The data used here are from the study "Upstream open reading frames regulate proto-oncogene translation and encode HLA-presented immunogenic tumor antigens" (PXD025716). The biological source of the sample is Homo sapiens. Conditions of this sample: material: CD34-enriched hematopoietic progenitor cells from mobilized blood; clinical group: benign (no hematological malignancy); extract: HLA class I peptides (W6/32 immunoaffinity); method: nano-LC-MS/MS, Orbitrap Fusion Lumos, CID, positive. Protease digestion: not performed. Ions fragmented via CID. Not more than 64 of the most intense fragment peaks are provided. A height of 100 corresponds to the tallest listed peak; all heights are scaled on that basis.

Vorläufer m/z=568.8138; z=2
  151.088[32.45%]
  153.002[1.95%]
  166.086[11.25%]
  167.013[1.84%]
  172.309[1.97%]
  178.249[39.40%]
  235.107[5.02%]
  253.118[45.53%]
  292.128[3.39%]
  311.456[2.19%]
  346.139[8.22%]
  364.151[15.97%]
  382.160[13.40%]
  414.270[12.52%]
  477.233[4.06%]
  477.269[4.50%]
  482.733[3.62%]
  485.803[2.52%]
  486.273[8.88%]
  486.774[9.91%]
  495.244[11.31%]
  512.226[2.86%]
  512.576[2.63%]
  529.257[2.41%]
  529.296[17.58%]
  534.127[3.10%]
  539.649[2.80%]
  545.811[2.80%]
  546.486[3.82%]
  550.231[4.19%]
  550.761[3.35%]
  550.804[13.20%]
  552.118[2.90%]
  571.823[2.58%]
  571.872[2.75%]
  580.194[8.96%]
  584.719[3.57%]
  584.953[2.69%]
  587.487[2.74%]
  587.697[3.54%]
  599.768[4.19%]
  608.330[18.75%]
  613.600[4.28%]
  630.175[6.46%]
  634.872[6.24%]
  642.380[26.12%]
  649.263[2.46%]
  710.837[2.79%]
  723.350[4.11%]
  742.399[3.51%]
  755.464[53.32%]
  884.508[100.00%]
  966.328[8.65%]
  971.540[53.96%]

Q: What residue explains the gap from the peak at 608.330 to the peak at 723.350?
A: The observed gap, 115.020, agrees with the residue mass of aspartate (D), 115.027.

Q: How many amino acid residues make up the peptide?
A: Residue count: 10.

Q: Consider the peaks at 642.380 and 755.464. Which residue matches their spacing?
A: The gap amounts to 113.084; the matching residue is leucine or isoleucine (L/I) at residue mass 113.084.

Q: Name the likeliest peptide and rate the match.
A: KTLADLLESF, probability 0.99

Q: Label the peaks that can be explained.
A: 166.086 (y1+), 253.118 (y2+), 382.160 (y3+), 495.244 (y4+), 608.330 (y5+), 723.350 (y6+), 414.270 (b4+), 529.296 (b5+), 642.380 (b6+), 755.464 (b7+), 884.508 (b8+), 971.540 (b9+), 486.273 (b9++), 235.107 (y2-H2O+), 364.151 (y3-H2O+), 477.233 (y4-H2O+), 477.269 (b9-H2O++), 486.774 (b9++ 13C)

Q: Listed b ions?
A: b4, b5, b6, b7, b8 and b9.

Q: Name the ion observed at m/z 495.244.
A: m/z 495.244 represents y4+, namely the last 4 residues (LESF), charge 1+.

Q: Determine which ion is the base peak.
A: m/z 884.508 is identified as b8+, representing the first 8 residues (KTLADLLE), charge 1+.